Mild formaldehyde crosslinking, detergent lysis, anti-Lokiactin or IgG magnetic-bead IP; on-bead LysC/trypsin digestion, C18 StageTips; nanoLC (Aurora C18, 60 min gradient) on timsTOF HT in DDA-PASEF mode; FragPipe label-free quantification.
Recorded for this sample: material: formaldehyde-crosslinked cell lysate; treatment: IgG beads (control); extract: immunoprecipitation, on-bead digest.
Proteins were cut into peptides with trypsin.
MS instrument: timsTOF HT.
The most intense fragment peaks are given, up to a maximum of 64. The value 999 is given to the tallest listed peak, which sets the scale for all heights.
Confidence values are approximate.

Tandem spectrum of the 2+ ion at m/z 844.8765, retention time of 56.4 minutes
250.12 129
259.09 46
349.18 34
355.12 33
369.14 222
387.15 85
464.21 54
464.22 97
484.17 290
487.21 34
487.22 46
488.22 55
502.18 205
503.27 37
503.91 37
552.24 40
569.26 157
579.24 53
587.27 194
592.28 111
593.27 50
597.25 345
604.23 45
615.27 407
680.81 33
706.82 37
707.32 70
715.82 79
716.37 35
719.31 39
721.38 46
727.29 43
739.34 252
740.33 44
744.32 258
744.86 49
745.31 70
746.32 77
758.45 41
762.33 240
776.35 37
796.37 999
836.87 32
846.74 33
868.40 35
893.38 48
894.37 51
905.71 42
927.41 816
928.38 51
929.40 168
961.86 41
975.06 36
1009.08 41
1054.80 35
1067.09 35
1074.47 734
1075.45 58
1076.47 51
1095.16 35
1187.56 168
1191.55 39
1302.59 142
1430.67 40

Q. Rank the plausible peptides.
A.
1. EEQDLFMGFQDVCK - 0.99

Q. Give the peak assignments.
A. 250.12 -> y2; 349.18 -> y3; 464.22 -> y4; 592.28 -> y5; 739.34 -> y6; 796.37 -> y7; 927.41 -> y8; 464.21 -> y8++; 1074.47 -> y9; 1187.56 -> y10; 1302.59 -> y11; 1430.67 -> y12; 715.82 -> y12++; 259.09 -> b2; 387.15 -> b3; 502.18 -> b4; 615.27 -> b5; 762.33 -> b6; 893.38 -> b7; 706.82 -> y12-H2O++; 707.32 -> y12-NH3++; 369.14 -> b3-H2O; 484.17 -> b4-H2O; 597.25 -> b5-H2O; 744.32 -> b6-H2O; 745.31 -> b6-NH3; 587.27 -> a5

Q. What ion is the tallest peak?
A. The peak at m/z 796.37 is the ion y7, which here means the last 7 residues (GFQDVCK), charge 1+.

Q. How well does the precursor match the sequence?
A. Since the calculated m/z is 844.8684, the error works out to +9.6 ppm.

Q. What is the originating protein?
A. Crotonobetainyl-CoA reductase (NEF87_001191, A0ABY6HN16), residues 51 to 64.

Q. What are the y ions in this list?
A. y2, y3, y4, y5, y6, y7, y8, y9, y10, y11 and y12.